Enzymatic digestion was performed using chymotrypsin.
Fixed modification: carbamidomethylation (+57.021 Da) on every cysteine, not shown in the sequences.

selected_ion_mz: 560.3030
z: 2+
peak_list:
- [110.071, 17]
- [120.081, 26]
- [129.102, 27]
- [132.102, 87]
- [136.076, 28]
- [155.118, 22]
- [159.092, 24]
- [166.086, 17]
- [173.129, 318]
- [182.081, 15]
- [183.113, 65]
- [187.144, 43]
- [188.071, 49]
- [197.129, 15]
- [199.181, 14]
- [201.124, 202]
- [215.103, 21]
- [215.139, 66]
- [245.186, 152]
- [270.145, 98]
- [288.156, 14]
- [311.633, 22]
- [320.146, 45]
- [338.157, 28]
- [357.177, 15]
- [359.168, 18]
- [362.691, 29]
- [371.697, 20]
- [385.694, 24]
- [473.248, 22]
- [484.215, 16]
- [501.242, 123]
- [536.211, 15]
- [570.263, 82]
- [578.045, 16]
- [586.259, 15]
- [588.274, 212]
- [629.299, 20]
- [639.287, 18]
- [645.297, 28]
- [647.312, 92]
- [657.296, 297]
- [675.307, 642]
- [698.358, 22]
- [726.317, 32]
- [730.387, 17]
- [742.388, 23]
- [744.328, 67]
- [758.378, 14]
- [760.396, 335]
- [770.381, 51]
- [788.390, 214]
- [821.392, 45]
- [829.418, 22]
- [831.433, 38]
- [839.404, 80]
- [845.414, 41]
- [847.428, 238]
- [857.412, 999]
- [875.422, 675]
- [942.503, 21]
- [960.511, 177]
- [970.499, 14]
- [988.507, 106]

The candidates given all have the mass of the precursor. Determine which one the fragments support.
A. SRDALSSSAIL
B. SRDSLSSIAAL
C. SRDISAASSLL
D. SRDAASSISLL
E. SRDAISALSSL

Answer: D
Per candidate, the matched b and y ions number 5 for A, 3 for B, 6 for C, 10 for D and 3 for E.

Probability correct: 99%
What each peak is: 132.102 (y1); 173.129 (internal SI-CO); 183.113 (internal SI-H2O); 201.124 (internal SI); 245.186 (y2); 270.145 (internal SSI-H2O); 288.156 (internal SSI); 338.157 (b7(2+)); 359.168 (b3); 385.694 (b8-H2O(2+)); 473.248 (a5); 484.215 (b5-NH3); 501.242 (b5); 570.263 (b6-H2O); 588.274 (b6); 647.312 (a7); 657.296 (b7-H2O); 675.307 (b7); 760.396 (a8); 770.381 (b8-H2O); 788.390 (b8); 847.428 (a9); 857.412 (b9-H2O); 875.422 (b9); 960.511 (a10); 970.499 (b10-H2O); 988.507 (b10)